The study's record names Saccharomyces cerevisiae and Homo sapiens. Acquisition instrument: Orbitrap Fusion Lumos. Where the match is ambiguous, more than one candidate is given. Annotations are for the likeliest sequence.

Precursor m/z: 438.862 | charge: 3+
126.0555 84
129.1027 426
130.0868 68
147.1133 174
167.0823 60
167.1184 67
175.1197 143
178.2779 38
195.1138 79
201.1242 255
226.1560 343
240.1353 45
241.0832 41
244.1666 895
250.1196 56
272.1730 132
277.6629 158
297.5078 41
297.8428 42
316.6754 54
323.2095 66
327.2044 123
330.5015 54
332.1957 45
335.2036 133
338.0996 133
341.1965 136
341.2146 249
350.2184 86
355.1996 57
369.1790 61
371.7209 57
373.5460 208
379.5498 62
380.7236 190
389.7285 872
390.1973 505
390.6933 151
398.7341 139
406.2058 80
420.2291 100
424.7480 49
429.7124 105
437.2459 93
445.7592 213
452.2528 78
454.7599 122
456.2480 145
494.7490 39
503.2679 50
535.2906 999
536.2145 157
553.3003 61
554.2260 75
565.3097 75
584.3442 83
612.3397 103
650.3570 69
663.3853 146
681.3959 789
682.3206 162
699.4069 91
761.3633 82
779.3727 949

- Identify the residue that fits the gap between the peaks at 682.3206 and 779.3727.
  The match is proline (P): gap 97.0521, residue mass 97.0528.

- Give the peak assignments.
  {"147.1133": "y1 +K", "554.2260": "y4 +PT[Phospho]E", "682.3206": "y5 +K", "779.3727": "y6 +P", "536.2145": "b4", "761.3633": "b6 +PK", "429.7124": "b7++ +P", "129.1027": "y1-H2O", "130.0868": "y1-NH3", "456.2480": "y4-H3PO4", "584.3442": "y5-H3PO4", "681.3959": "y6-H3PO4", "535.2906": "b5-H3PO4", "663.3853": "b6-H3PO4", "332.1957": "b6-H3PO4++", "380.7236": "b7-H3PO4++", "406.2058": "precursor-H3PO4+++", "226.1560": "PK internal", "323.2095": "PKP internal", "355.1996": "EPK internal", "452.2528": "PEPK internal"}

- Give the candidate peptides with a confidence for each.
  {"KT[Phospho]PEPKPT[Phospho]EK": 0.99}

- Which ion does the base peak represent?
  m/z 535.2906 represents b5-H3PO4, namely the first 5 residues (KTPEP), charge 1+ after loss of phosphoric acid.

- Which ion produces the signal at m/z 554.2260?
  m/z 554.2260 represents y4, namely the last 4 residues (PTEK), charge 1+.

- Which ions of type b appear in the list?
  b4, b6 and b7.